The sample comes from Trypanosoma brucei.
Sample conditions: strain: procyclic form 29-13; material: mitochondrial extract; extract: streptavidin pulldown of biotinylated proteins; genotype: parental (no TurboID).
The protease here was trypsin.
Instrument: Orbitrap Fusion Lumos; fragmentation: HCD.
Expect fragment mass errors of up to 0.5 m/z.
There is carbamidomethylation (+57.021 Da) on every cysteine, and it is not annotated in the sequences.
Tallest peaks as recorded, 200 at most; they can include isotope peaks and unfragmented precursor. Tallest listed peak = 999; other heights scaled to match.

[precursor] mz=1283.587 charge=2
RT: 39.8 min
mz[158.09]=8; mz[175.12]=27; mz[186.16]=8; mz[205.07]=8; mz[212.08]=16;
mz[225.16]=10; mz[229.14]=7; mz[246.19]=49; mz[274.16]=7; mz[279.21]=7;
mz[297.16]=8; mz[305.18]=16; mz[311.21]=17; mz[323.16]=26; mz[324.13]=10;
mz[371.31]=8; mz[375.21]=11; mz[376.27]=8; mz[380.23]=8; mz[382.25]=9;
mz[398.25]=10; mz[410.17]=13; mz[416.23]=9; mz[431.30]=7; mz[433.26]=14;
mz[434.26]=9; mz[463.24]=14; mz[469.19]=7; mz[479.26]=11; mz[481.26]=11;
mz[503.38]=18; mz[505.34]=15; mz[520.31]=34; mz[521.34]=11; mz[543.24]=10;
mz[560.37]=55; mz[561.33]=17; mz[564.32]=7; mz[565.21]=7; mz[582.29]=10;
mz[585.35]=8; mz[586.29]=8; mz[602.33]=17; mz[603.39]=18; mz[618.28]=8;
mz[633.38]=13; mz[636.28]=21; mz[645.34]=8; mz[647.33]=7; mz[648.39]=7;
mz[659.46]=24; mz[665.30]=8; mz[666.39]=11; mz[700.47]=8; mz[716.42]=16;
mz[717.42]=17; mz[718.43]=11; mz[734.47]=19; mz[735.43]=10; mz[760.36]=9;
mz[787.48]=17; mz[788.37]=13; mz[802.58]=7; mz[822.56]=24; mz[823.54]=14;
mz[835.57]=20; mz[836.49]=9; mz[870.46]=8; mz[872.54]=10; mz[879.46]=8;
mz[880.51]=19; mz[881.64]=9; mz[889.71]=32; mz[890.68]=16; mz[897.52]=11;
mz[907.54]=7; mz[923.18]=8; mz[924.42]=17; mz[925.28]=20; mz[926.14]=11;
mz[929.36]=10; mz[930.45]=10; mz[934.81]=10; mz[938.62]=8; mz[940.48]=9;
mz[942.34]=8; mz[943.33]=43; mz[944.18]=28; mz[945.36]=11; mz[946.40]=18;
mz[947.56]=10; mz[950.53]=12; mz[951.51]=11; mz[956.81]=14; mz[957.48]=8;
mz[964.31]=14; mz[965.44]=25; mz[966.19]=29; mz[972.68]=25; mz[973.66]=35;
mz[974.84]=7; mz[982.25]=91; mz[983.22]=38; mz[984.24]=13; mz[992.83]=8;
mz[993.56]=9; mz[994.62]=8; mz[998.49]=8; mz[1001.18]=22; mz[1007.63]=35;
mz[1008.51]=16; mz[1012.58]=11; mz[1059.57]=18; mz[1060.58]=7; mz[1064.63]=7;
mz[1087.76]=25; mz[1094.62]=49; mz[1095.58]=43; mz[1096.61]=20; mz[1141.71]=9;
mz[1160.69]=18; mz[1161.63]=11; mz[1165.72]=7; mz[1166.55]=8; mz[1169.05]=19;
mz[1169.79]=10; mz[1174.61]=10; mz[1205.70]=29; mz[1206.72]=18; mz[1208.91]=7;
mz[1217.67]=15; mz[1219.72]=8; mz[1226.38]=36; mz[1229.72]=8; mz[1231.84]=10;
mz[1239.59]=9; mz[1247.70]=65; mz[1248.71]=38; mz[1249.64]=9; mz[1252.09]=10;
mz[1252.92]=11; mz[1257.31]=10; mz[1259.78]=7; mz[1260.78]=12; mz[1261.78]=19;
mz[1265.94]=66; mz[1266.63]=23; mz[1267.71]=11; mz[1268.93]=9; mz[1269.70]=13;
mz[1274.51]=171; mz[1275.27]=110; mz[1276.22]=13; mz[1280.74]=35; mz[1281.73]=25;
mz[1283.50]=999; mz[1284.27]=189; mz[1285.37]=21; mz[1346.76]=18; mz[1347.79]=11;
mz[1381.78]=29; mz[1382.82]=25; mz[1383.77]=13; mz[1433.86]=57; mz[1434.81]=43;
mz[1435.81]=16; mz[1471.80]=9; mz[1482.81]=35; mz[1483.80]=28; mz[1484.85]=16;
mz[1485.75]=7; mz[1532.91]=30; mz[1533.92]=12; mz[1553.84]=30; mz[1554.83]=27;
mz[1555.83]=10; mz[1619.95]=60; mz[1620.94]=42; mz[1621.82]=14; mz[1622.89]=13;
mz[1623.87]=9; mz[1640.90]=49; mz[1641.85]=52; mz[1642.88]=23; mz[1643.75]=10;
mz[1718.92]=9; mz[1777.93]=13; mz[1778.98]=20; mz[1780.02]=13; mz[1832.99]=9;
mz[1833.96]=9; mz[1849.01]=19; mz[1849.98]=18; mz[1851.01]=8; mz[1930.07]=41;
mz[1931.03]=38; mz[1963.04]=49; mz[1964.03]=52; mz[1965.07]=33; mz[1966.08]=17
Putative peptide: MSGECAPNVSVSVSTSHTTISGGGSR selected as M+1
Chance of being right: 0.90
Monoisotopic mass: 2564.1595 Da; Bond coverage: 19 of 25; Taxon: Homo sapiens; Precursor neutral mass: 2565.159 Da (M+1 peak)
What each peak is:
mz,ion
1274.51,parent-18^2+
1247.70,y13
1619.95,y17
1433.86,y15
1434.81,y15 isotope
1620.94,y17 isotope
1930.07,y20
1931.03,y20 isotope
1248.71,y13 isotope
520.31,y6
1532.91,y16
175.12,y1
972.68,y10
1001.18,y21^2+
636.28,b6
835.57,y9
734.47,y8
503.38,y6-17
1346.76,y14
1160.69,y12
1059.57,y11
946.40,b9
1217.67,y25^2+
433.26,y5
633.38,y7
1533.92,y16 isotope
1161.63,y12 isotope
1347.79,y14 isotope
521.34,y6 isotope
735.43,y8 isotope
947.56,b9 isotope
929.36,b9-17
836.49,y9 isotope
1833.96,y19 isotope
1718.92,y18
1832.99,y19
618.28,b6-18
1219.72,b12
1229.72,y13-18
565.21,b5
1060.58,y11 isotope